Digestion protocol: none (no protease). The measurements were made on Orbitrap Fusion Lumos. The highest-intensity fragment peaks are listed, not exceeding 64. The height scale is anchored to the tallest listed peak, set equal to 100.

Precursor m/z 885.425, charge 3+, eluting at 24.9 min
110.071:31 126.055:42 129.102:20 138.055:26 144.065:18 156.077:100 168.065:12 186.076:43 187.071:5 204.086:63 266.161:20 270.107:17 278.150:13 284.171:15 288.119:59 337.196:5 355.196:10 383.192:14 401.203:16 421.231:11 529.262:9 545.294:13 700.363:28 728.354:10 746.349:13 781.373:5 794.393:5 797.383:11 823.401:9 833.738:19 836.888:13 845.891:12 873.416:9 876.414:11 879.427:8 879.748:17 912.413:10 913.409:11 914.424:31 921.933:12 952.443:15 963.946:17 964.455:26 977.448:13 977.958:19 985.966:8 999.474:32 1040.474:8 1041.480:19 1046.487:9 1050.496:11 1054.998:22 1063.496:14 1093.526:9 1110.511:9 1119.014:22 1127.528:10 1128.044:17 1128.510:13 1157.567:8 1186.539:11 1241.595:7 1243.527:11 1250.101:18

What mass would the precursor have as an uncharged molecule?
It is 2653.253 Da, since (m/z − 1.00728) × 3 gives that value.

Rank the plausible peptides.
ADTLQQAVHEATGHKDHDHAAHKH (firm, 99%)

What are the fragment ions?
156.077 = y1; 284.171 = y2; 421.231 = y3; 700.363 = y6; 952.443 = y8; 781.373 = y14++; 845.891 = y15++; 914.424 = y16++; 963.946 = y17++; 999.474 = y18++; 1063.496 = y19++; 1127.528 = y20++; 823.401 = y22+++; 187.071 = b2; 288.119 = b3; 401.203 = b4; 529.262 = b5; 728.354 = b7; 1093.526 = b10; 794.393 = b15++; 977.958 = b18++; 1046.487 = b19++; 1250.101 = b23++; 266.161 = y2-H2O; 797.383 = y7-H2O; 836.888 = y15-H2O++; 1054.998 = y19-NH3++; 1119.014 = y20-NH3++; 270.107 = b3-H2O; 383.192 = b4-H2O; 1241.595 = b23-NH3++; 879.427 = prec-H2O+++; 879.748 = prec-NH3+++; 337.196 = int. AHK; 110.071 = immonium H; 964.455 = y17++ 13C